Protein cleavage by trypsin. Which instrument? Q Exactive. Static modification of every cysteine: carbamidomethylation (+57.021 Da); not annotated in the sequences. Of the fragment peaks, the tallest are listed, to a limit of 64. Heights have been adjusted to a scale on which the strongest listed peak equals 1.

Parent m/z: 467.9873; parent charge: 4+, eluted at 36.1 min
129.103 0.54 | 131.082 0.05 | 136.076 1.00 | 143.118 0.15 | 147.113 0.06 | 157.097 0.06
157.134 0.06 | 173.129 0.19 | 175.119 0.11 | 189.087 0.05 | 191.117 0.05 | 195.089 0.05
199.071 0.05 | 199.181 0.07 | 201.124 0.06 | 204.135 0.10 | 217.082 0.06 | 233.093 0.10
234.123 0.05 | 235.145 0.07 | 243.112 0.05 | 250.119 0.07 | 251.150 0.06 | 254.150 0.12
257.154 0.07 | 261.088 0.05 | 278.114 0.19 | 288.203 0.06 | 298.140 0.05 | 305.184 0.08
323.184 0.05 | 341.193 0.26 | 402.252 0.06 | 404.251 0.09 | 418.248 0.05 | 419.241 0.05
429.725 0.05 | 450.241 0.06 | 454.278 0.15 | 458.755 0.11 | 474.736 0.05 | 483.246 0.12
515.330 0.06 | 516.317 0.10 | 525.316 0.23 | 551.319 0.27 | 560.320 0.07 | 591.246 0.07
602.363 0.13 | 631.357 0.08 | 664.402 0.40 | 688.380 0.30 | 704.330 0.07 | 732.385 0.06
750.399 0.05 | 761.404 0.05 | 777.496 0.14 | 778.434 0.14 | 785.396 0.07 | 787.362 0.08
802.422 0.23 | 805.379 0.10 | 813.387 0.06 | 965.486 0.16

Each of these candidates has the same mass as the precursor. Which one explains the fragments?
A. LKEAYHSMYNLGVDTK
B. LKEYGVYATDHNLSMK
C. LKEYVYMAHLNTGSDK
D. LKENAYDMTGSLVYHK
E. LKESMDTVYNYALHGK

E = LKESMDTVYNYALHGK.

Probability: 0.99
Peak labels: 147.113 y1, 204.135 y2, 341.193 y3, 454.278 y4, 525.316 y5, 688.380 y6, 802.422 y7, 965.486 y8, 483.246 y8 2+, 704.330 b6, 805.379 b7, 129.103 y1-H2O, 323.184 y3-H2O, 785.396 y7-NH3, 474.736 y8-NH3 2+, 787.362 b7-H2O, 136.076 Y immonium
Looks chimeric with: GTILFVGTK, charge 2, m/z 468.28; its peaks: 305.184 y3, 404.251 y4, 551.319 y5, 664.402 y6